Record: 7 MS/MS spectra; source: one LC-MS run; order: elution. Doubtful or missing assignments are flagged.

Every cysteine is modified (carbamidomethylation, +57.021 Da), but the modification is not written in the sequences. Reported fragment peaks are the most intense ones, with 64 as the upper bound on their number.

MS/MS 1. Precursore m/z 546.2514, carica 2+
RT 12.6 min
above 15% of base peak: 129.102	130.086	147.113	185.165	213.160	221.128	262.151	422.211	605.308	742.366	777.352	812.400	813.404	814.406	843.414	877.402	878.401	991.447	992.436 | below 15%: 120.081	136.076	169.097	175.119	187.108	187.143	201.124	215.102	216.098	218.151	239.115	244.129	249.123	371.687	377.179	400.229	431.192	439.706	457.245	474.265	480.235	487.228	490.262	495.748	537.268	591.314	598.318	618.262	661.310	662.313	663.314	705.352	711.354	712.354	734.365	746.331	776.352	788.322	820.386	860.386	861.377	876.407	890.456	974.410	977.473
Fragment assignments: y_1 at 175.119; a_2 at 187.108; b_2 at 215.102; a_3 at 244.129; y_2 at 262.151; y_3 at 377.179; y_4 at 490.262; y_5 at 591.314; y_6 at 705.352; y_7 at 820.386; y_8-NH3 at 860.386; y_8 at 877.402; y_9-H2O at 974.410; y_9 at 992.436
Proposed peptides:
1. VDGN(deam)NTIDSR (confidence 95%)
Share of listed intensity explained: 19%

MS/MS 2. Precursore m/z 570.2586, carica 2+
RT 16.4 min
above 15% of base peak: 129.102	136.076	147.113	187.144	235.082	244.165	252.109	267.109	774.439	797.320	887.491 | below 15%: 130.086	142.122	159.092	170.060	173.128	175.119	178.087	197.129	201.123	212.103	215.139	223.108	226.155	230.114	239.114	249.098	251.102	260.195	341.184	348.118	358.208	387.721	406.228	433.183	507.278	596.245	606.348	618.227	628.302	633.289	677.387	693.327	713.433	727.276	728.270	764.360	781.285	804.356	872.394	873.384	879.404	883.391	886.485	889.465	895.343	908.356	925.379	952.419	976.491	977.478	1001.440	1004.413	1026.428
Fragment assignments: y_1-H2O at 129.102; y_1-NH3 at 130.086; immonium Y at 136.076; y_1 at 147.113; y_2-H2O at 226.155; a_2 at 239.114; y_2 at 244.165; b_2-H2O at 249.098; b_2 at 267.109; y_3-NH3 at 341.184; y_3 at 358.208; b_5 at 618.227; b_6 at 781.285; y_7 at 872.394; b_7 at 895.343; y_8 at 1001.440
Proposed peptides:
1. HEGMYYNPK as its M+1 isotope (confidence 80%)
2. HEGM(ox)YFNPK as its M+1 isotope (confidence 10%)

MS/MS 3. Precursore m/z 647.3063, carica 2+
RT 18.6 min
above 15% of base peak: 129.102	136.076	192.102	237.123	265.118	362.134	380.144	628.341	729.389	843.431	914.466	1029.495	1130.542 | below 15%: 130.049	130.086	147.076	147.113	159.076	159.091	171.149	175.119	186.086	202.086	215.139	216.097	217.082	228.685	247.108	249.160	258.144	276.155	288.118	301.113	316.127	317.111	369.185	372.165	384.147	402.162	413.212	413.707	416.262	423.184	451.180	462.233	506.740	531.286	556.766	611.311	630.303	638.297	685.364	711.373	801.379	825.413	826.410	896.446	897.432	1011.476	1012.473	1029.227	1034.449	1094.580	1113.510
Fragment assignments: y_1-NH3 at 130.049; immonium Y at 136.076; y_1 at 147.076; internal AN at 186.086; internal NT at 216.097; internal TD at 217.082; a_2 at 237.123; b_2-H2O at 247.108; b_2 at 265.118; internal TDA at 288.118; internal DAN at 301.113; b_3-H2O at 362.134; internal PDR at 369.185; b_3 at 380.144; internal TDAN at 402.162; y_7-H2O 2+ at 413.212; y_7-NH3 2+ at 413.707; y_3 at 416.262; a_4 at 423.184; b_4 at 451.180; y_9-NH3 2+ at 506.740; y_4 at 531.286; y_10-H2O 2+ at 556.766; y_5-NH3 at 611.311; y_5 at 628.341; p-H2O 2+ at 638.297; y_6-H2O at 711.373; y_6 at 729.389; y_7-H2O at 825.413; y_7-NH3 at 826.410; y_7 at 843.431; y_8 at 914.466; y_9-H2O at 1011.476; y_9-NH3 at 1012.473; y_9 at 1029.495; b_9 at 1034.449; y_10-NH3 at 1113.510; y_10 at 1130.542
Proposed peptides:
1. YTDANTPDRLQ (confidence 99%)
Share of listed intensity explained: 80%

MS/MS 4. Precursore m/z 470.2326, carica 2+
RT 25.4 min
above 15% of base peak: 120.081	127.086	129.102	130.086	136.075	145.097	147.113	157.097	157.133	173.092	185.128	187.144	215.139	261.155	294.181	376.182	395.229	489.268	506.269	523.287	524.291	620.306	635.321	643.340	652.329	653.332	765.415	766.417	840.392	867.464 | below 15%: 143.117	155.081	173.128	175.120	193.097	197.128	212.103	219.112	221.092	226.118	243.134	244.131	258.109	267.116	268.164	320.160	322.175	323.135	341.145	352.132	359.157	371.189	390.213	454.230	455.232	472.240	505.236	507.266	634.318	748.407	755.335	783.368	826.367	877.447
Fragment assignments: a_2 at 129.102; y_1-NH3 at 130.086; immonium Y at 136.075; y_1 at 147.113; b_2 at 157.097; y_2-NH3 at 244.131; y_2 at 261.155; b_3 at 320.160; internal GYM at 352.132; y_3-NH3 at 359.157; y_3 at 376.182; y_4-NH3 at 472.240; y_4 at 489.268; y_5 at 620.306; y_6 at 783.368; y_7 at 840.392
Proposed peptides:
1. VGYMLN(deam)NK (confidence 90%)
2. VGYMLNN(deam)K (confidence 10%)
Share of listed intensity explained: 33%

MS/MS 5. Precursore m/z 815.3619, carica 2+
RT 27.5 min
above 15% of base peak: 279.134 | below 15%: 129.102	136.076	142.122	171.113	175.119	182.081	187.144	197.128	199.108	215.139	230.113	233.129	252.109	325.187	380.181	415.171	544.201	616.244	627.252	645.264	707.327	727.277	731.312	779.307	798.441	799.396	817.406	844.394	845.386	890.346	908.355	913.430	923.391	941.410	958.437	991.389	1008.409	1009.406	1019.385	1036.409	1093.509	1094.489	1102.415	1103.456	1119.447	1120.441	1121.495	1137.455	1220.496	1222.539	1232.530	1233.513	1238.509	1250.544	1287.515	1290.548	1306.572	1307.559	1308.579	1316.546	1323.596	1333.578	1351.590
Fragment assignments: immonium Y at 136.076; internal TP-CO at 171.113; y_1 at 182.081; a_2 at 187.144; b_2-H2O at 197.128; internal TP at 199.108; b_2 at 215.139; internal TQ at 230.113; internal HN at 252.109; y_2 at 279.134; b_3-H2O at 325.187; y_3 at 380.181; internal NYH at 415.171; b_7 at 844.394; y_7 at 923.391; b_8-NH3 at 941.410; b_8 at 958.437; a_9 at 1093.509; b_9 at 1121.495; a_10 at 1222.539; b_10-H2O at 1232.530; b_10-NH3 at 1233.513; b_10 at 1250.544; y_10 at 1287.515; a_11 at 1323.596; b_11-H2O at 1333.578; b_11 at 1351.590
Proposed peptides:
1. ITQSNYHNYETPY (confidence 99%)
Share of listed intensity explained: 74%

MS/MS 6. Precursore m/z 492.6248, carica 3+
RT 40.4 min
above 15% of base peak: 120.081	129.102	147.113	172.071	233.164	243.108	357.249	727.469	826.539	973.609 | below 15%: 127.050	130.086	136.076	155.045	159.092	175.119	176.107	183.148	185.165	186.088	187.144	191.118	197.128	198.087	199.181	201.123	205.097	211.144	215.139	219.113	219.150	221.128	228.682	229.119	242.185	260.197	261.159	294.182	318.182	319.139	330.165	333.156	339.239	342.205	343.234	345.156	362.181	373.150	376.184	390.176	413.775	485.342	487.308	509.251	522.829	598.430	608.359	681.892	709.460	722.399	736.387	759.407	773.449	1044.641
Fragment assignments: none
Proposed peptides: unknown

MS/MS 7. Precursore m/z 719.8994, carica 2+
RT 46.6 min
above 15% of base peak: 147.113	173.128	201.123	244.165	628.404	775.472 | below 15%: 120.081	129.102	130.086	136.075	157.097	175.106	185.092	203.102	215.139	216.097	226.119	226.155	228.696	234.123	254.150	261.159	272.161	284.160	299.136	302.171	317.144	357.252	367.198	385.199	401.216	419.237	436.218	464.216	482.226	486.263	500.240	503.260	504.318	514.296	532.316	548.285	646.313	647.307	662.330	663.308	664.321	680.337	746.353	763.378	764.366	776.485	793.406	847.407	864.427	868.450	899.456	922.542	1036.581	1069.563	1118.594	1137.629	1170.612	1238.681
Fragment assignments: immonium F at 120.081; y_1-H2O at 129.102; y_1-NH3 at 130.086; y_1 at 147.113; a_2 at 173.128; internal TT-CO at 175.106; internal TT-H2O at 185.092; b_2 at 201.123; internal TT at 203.102; internal LT at 215.139; internal TN at 216.097; y_2-H2O at 226.155; y_2 at 244.165; internal GTL-H2O at 254.150; internal GTL at 272.161; b_3-H2O at 284.160; internal TTN-H2O at 299.136; b_3 at 302.171; internal TTN at 317.144; y_3 at 357.252; internal TTNF at 464.216; b_5-NH3 at 500.240; y_6 at 628.404; b_6-H2O at 646.313; b_6-NH3 at 647.307; y_7 at 775.472; y_8 at 922.542; y_9 at 1036.581; y_10 at 1137.629; y_11 at 1238.681
Proposed peptides:
1. SLTTNFFGTLIPK (confidence 99%)
Share of listed intensity explained: 75%

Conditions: The peptides result from digestion with trypsin. These are HCD spectra acquired on Q Exactive HF.